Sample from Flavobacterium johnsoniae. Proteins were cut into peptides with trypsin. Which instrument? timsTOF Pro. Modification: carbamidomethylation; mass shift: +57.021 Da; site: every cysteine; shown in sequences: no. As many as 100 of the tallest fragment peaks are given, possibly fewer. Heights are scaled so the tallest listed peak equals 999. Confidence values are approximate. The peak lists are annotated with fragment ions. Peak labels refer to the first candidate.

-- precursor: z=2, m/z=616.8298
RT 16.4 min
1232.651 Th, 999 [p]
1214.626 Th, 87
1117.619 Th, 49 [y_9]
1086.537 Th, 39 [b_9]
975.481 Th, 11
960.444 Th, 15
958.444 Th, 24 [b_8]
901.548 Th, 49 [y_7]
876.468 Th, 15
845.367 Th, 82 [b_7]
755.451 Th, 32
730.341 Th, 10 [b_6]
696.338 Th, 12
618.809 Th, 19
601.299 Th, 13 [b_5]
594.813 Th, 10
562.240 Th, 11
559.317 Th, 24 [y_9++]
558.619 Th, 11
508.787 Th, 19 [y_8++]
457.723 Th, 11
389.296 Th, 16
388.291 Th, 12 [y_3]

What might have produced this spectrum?
- DTDLREDLKK - 99%